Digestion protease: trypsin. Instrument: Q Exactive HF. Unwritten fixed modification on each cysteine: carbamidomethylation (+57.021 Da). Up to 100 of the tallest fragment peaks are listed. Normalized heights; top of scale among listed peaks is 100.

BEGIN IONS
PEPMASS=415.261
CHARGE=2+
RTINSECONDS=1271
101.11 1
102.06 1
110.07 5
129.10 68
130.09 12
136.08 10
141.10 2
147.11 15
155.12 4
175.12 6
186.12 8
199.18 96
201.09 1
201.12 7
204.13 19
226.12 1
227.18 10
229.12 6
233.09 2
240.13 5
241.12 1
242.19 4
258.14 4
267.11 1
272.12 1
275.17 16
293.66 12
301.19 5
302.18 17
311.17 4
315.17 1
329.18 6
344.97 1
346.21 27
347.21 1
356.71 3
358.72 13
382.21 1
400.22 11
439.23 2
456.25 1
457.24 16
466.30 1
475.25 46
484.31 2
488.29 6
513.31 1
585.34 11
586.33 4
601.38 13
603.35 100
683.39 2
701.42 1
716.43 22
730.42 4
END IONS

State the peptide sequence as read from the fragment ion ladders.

The precursor appears at m/z 415.261 with charge 2+; its neutral mass is 828.507 Da.

y ions in order from the C-terminus, measured from water plus a proton (19.018):
y1 147.11: +128.09 = K
y2 204.13: +57.02 = G
y3 275.17: +71.04 = A
y4 346.21: +71.04 = A
y5 475.25: +129.04 = E
y6 603.35: +128.10 = K
y7 716.43: +113.08 = L/I
From the final y ion to the full peptide (MH+): 113.08 = L/I

b series (read from the N-terminus; start 1.007, a proton):
b2 227.18: +226.17 = a gap consistent with L/I + L/I
b4 484.31: +257.13 = tentatively A + W, or E + K, or R + T, order unknown

Peptide: LIKEAAGK | calculated mass: 828.507 Da. The ladders do not distinguish L from I.

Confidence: 99%
Explained peaks:
mz,ion
101.11,Imm-K
102.06,Imm-E
129.10,y1-18
130.09,y1-17
147.11,y1
186.12,y2-18
199.18,a2
201.09,int EA
204.13,y2
227.18,b2
242.19,int IK
258.14,y3-17
272.12,int EAA
275.17,y3
293.66,y6-17^2+
302.18,y6^2+
329.18,y4-17
346.21,y4
358.72,y7^2+
400.22,int KEAA
457.24,y5-18
466.30,b4-18
475.25,y5
484.31,b4
585.34,y6-18
603.35,y6
716.43,y7